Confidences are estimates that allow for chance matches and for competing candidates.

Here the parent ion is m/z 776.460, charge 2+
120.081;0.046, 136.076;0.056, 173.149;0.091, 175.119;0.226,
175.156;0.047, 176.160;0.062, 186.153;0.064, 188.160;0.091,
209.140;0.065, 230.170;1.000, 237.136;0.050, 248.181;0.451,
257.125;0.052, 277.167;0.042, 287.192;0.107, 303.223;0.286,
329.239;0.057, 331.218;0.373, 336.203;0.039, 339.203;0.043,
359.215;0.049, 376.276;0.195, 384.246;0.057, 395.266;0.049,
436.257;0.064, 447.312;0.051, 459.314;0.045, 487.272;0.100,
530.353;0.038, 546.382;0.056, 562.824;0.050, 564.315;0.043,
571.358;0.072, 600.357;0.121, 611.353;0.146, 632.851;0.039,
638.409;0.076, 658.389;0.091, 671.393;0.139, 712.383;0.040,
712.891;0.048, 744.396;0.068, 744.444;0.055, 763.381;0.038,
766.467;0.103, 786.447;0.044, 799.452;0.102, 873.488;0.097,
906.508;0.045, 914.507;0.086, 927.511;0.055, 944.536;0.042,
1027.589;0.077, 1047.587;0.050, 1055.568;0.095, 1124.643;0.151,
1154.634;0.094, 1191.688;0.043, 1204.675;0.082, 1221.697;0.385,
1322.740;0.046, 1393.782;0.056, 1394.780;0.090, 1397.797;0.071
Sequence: (+229.16)-TPPLQQSPSVIR - confident
Molecular formula: C66[13C]4H119N18[15N]O20; Cleavages seen: 8 of 11; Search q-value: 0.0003; Source protein: DENN domain-containing protein 5A (Dennd5a, Q6PAL8); Neutral mass: 1550.905 Da
Marked peaks: 175.12 = y1; 571.36 = y5; 658.39 = y6; 786.45 = y7; 914.51 = y8; 1027.59 = y9; 1124.64 = y10; 562.82 = y10^2; 1221.70 = y11; 611.35 = y11^2; 331.22 = b1; 638.41 = b4; 766.47 = b5; 1204.68 = y11-17; 303.22 = a1; 339.20 = int PLQ; 436.26 = int PPLQ; 564.32 = int PPLQQ; 230.17 = tag ion

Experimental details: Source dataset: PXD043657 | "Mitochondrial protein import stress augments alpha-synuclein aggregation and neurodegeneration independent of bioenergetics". The sample was prepared from Mus musculus. Conditions of this sample: material: spinal cord, Triton X-100 insoluble fraction; extract: 0.5% Triton X-100 insoluble fraction. Enzymatic digestion was performed using trypsin. Run on Orbitrap Fusion Lumos.